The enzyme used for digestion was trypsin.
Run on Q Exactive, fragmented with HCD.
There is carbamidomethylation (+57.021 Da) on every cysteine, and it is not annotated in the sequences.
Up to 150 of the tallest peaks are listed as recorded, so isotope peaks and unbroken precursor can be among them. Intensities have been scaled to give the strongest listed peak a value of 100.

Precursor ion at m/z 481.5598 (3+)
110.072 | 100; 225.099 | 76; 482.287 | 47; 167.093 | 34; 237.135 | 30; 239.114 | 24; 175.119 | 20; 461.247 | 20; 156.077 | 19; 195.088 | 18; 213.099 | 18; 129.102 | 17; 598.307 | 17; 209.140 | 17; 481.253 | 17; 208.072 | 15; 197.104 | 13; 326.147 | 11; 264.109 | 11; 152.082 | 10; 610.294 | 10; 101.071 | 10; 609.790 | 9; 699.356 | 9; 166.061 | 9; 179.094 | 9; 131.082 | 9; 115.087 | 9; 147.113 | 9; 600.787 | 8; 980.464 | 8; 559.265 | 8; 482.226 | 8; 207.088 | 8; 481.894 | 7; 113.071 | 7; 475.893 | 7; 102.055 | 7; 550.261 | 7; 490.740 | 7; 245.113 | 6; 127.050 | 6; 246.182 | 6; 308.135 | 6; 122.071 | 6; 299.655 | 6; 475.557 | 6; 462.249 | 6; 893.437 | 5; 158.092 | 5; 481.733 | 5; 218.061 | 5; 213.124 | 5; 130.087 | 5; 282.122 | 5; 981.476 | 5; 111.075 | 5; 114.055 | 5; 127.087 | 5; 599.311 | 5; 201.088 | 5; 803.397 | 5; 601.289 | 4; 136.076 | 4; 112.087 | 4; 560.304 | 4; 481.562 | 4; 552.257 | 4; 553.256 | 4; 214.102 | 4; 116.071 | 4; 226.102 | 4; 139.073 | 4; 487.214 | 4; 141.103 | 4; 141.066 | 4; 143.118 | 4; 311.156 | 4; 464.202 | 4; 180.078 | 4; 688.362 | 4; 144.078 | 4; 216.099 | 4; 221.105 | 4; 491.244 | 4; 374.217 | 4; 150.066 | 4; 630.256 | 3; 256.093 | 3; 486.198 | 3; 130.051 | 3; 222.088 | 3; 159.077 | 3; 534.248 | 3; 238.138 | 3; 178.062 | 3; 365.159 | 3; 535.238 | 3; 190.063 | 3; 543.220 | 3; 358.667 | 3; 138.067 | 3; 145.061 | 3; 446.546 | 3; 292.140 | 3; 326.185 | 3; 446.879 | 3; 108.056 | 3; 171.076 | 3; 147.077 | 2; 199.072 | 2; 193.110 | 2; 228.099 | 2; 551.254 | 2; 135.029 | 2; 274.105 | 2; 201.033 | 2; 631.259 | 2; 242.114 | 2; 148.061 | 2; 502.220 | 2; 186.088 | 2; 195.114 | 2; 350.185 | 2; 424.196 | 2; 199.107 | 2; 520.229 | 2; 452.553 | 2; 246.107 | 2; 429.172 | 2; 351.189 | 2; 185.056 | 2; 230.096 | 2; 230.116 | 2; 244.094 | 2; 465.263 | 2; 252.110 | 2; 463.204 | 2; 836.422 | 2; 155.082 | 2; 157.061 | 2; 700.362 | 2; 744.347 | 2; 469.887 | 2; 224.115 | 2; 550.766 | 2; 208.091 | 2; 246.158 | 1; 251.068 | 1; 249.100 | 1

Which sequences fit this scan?
1. SHTHSGHTHSQAR (confident, 99%)

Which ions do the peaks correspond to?
- imm Q, 101.071
- imm H, 110.072
- imm H 13C, 111.075
- imm R-NH3, 112.087
- int. SG-H2O, 127.050
- int. SG, 145.061
- y1-NH3+, 158.092
- int. GH-CO, 167.093
- y1+, 175.119
- int. GH, 195.088
- a2+, 197.104
- b2-H2O+, 207.088
- b2-H2O+ 13C, 208.091
- int. SQ, 216.099
- int. HT-H2O, 221.105
- b2+, 225.099
- b2+ 13C, 226.102
- int. HT, 239.114
- y2+, 246.158
- int. HSG-H2O, 264.109
- int. HSG, 282.122
- y5++, 299.655
- b3-H2O+, 308.135
- b3+, 326.147
- y6++, 350.185
- y3+, 374.217
- int. HSQA, 424.196
- y12+++, 452.553
- y4+, 461.247
- y4+ 13C, 462.249
- b4+, 463.204
- precursor-H2O+++, 475.557
- precursor-NH3+++, 475.893
- precursor+++, 481.562
- y9++, 490.740
- y9++ 13C, 491.244
- b10++, 535.238
- y10-H2O++, 550.261
- y10-H2O++ 13C, 550.766
- y10++, 559.265
- y5+, 598.307
- y5+ 13C, 599.311
- y11-H2O++, 600.787
- y11-H2O++ 13C, 601.289
- y11++, 609.790
- y11++ 13C, 610.294
- y6+, 699.356
- y6+ 13C, 700.362
- y7+, 836.422
- y8+, 893.437
- y9+, 980.464
- y9+ 13C, 981.476